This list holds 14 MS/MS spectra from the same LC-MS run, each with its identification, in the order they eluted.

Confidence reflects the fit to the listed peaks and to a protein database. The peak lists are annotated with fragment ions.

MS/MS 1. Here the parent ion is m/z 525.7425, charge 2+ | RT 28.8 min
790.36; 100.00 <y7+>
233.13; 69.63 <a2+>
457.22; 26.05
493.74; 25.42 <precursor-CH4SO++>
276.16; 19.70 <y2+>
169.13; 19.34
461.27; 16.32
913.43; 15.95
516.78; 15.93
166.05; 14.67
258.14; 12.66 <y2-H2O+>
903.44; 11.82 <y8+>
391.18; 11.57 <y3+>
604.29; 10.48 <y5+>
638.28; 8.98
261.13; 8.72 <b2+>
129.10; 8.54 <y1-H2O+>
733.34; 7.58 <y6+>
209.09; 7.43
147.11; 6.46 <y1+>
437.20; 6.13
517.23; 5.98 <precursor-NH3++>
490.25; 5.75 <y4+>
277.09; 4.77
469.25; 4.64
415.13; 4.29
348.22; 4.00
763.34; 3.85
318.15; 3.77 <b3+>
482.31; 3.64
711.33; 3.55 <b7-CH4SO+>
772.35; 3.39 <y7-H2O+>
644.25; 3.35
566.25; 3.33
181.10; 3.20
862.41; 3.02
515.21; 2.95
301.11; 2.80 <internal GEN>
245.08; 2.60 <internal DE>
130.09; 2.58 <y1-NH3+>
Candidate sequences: {"M(ox)IGENVDEK": 0.99}

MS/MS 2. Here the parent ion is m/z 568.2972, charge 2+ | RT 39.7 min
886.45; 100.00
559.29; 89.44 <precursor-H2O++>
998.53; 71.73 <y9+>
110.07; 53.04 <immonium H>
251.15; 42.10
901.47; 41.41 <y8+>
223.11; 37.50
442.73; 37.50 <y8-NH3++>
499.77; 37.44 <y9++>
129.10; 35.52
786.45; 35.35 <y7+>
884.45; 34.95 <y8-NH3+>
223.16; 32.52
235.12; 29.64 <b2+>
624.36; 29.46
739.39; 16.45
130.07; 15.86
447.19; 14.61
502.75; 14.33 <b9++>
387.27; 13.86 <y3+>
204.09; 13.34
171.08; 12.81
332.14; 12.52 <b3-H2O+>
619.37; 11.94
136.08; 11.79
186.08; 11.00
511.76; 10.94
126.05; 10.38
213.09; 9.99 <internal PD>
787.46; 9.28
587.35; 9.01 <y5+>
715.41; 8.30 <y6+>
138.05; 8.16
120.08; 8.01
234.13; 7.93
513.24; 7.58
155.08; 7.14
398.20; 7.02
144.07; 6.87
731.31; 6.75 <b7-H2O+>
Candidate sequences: {"HPDAQAEVRL": 0.99}

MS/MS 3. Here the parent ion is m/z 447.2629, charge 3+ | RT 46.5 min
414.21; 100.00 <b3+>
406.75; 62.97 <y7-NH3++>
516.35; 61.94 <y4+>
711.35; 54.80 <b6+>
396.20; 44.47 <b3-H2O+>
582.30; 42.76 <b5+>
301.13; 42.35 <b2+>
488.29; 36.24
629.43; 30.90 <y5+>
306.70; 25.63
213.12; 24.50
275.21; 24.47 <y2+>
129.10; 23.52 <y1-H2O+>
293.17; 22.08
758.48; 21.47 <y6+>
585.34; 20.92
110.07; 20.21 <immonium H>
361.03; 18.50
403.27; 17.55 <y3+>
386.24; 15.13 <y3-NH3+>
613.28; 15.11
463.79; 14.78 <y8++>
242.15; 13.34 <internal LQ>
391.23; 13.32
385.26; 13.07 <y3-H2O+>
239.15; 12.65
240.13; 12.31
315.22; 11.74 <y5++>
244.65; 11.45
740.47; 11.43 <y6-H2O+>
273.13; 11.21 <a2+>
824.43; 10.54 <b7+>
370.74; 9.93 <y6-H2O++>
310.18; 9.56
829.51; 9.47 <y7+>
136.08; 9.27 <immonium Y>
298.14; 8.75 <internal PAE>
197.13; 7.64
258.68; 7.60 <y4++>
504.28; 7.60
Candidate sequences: {"HYLPAEILQKK": 0.99}

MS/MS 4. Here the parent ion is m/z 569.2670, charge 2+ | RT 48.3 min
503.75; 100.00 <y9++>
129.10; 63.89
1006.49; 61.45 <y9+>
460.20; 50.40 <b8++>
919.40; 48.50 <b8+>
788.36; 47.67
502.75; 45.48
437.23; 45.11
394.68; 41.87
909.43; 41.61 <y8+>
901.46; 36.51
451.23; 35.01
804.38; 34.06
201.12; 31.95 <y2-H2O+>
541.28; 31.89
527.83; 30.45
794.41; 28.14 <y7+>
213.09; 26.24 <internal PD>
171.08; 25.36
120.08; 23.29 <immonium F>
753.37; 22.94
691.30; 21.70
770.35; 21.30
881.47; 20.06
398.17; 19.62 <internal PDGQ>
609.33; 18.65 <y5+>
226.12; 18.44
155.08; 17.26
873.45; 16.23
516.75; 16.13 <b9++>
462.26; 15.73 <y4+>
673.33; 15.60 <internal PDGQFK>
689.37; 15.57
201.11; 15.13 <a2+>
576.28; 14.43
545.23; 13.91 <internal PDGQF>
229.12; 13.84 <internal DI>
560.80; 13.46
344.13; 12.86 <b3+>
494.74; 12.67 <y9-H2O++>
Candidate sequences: {"MPDGQFKDIS": 0.99}

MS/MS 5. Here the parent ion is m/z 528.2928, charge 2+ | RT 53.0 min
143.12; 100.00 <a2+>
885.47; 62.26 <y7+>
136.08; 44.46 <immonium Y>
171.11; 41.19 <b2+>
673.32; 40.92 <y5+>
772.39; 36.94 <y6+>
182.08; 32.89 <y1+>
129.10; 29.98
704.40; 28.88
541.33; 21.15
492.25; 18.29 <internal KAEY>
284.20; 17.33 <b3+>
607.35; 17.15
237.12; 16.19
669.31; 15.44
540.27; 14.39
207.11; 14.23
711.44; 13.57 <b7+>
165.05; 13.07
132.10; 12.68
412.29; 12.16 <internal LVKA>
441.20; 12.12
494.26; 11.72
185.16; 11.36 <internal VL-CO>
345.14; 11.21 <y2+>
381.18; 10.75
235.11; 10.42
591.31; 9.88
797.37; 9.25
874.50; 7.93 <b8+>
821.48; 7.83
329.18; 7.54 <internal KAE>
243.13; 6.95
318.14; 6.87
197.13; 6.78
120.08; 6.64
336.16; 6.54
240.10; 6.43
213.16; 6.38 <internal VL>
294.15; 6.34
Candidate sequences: {"AVLVKAEYY": 0.99}
Apparently also in the isolation window: VPEDVEQQL (2+, m/z 528.76): 132.10: y1+ | 197.13: b2+ | 441.20: b4+ | 540.27: b5+ | 669.31: b6+ | 797.37: b7+

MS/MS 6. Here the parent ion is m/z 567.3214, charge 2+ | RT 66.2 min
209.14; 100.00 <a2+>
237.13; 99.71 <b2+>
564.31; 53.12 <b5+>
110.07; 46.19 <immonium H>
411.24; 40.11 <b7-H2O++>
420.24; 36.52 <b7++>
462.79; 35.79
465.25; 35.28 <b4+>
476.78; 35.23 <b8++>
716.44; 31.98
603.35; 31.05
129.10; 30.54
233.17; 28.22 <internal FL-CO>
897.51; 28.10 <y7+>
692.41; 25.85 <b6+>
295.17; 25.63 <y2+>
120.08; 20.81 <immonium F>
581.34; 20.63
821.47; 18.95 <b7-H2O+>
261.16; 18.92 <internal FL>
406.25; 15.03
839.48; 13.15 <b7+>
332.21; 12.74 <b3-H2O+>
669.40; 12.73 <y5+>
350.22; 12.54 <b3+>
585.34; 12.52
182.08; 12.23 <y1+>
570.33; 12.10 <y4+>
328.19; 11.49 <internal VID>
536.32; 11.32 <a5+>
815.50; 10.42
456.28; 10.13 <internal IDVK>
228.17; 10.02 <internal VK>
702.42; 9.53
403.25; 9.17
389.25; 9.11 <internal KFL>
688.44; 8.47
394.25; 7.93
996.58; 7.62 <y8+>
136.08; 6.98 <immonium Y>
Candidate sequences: {"HVIDVKFLY": 0.99}

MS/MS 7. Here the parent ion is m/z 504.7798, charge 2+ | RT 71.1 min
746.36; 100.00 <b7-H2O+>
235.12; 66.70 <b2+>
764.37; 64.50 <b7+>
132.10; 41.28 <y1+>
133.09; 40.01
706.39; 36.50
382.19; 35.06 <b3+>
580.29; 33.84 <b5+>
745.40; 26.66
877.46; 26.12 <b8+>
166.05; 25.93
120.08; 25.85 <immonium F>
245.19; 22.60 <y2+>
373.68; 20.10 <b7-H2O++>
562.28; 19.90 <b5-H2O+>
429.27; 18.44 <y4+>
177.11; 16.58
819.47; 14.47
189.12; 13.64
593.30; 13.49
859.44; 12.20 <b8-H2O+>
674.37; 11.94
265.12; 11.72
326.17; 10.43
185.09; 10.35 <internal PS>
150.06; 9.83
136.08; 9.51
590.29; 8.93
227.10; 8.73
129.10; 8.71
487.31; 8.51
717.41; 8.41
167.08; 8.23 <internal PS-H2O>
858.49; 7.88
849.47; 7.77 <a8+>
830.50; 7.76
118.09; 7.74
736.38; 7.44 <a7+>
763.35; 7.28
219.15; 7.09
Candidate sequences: {"PHFPTPSIL": 0.99}

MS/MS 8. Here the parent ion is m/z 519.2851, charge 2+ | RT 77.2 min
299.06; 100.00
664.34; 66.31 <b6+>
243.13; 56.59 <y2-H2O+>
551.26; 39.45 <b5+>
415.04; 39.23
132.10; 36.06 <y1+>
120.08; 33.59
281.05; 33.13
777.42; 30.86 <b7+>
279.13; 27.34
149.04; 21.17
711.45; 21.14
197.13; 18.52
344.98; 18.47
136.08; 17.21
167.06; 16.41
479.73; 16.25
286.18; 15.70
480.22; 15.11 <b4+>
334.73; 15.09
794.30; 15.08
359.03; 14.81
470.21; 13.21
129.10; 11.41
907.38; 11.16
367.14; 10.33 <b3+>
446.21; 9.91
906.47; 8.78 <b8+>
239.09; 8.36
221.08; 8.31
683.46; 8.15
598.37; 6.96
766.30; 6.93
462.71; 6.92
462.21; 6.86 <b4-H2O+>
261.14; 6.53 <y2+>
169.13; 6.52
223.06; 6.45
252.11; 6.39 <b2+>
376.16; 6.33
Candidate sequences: {"NHDIALLEL": 0.99}

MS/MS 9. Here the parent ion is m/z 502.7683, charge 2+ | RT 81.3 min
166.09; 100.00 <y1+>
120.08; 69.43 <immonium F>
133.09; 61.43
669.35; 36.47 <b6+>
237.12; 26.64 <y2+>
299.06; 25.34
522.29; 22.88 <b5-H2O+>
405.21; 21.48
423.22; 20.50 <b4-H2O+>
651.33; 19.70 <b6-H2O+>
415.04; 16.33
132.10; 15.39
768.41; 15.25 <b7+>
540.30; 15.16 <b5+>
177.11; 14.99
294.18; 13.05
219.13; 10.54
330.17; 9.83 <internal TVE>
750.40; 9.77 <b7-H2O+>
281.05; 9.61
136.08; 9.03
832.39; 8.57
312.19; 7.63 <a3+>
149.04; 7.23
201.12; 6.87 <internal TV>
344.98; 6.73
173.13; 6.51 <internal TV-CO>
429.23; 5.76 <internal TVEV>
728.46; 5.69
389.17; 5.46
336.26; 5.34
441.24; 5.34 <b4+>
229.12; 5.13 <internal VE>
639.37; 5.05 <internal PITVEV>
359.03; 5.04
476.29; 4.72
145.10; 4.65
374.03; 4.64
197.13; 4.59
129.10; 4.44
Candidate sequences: {"EPITVEVAF": 0.99}

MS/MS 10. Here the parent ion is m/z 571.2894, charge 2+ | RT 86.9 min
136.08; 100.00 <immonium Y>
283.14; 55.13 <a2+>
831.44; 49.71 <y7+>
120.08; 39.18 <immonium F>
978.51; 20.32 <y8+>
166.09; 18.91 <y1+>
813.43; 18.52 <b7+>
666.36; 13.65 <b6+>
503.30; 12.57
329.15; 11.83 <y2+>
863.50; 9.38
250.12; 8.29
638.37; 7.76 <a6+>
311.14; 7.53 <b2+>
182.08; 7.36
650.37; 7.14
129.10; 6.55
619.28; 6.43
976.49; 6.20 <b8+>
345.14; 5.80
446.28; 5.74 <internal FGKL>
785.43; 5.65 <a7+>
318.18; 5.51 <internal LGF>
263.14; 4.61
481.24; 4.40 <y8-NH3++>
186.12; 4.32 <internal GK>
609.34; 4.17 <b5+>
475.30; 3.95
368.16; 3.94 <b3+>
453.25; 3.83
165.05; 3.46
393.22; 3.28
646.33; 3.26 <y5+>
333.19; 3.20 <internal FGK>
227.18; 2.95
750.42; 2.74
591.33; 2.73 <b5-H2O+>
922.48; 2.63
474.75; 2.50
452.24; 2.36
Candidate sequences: {"YFGKLGFYF": 0.99}

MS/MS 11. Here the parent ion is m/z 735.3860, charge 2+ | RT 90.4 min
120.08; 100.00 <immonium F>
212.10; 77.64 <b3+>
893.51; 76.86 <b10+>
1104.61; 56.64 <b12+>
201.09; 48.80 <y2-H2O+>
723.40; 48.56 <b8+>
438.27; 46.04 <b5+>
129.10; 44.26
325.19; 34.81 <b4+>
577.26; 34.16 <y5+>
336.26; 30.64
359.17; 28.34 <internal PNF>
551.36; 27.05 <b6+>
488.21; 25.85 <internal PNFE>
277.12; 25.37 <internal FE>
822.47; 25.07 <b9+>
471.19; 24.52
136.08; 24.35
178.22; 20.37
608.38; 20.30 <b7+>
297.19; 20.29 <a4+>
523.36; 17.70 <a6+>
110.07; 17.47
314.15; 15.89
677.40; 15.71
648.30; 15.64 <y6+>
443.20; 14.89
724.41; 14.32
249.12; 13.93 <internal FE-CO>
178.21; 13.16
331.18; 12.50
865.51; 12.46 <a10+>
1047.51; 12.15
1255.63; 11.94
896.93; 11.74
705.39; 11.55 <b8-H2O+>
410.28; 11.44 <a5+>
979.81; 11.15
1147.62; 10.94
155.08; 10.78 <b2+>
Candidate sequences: {"PGGLLLGDVAPNFEA": 0.99}

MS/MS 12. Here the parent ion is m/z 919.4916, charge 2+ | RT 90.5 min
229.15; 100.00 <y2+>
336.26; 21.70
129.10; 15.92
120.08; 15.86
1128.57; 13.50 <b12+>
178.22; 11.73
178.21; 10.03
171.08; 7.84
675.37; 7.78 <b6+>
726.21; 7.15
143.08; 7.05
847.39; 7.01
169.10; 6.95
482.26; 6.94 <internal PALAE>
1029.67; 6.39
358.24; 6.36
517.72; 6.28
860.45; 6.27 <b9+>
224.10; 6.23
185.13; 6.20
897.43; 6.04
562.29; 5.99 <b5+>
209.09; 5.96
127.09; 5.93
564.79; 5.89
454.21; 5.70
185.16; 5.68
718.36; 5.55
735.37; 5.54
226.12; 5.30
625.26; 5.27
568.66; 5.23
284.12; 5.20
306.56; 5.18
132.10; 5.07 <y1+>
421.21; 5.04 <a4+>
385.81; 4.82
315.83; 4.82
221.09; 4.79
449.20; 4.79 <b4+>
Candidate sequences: {"YDGILIAGGPGNPALAEPL": 0.90}

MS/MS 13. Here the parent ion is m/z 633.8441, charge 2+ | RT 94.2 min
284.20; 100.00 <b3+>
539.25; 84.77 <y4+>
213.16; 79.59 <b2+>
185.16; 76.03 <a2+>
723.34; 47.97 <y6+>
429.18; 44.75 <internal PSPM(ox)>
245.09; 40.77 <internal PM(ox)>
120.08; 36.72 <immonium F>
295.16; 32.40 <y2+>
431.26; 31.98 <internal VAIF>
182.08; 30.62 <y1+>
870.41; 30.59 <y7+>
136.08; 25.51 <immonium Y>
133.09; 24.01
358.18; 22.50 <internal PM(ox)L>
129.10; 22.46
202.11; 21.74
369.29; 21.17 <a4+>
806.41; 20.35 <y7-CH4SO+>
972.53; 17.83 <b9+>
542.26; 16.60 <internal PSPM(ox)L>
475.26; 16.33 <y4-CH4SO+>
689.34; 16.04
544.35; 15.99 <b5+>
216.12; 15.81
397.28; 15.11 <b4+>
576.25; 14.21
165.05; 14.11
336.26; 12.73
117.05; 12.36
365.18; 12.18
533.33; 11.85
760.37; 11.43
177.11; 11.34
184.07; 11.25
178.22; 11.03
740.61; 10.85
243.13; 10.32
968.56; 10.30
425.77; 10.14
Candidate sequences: {"IVAIFPSPM(ox)LY": 0.99}

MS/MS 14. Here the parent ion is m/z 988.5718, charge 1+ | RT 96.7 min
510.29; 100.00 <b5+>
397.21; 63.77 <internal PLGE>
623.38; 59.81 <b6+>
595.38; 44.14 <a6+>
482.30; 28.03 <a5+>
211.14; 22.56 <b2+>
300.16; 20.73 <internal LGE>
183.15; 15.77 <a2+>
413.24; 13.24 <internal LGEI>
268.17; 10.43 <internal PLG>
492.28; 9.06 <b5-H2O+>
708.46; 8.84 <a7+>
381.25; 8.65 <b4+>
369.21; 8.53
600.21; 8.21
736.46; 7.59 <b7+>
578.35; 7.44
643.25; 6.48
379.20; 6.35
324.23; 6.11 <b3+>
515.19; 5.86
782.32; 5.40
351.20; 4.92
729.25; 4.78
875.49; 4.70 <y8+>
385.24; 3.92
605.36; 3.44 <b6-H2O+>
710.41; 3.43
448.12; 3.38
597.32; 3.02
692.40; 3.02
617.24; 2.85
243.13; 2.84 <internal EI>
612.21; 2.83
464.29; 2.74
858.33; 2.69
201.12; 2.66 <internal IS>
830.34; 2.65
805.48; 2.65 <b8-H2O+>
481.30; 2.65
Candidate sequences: {"IPLGEIISF": 0.99}

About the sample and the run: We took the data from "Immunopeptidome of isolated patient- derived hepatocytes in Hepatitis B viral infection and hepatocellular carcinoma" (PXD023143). This sample is of Homo sapiens origin. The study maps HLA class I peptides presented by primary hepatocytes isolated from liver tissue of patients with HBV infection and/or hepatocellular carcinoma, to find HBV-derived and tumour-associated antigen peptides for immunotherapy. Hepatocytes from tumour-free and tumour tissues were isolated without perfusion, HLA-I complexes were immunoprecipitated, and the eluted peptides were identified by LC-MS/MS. Sample details: extract: HLA-I bound peptides (immunoprecipitation). Proteolytic digestion was not part of the sample preparation. The instrument in this experiment was Orbitrap Fusion Lumos; ions were fragmented by HCD.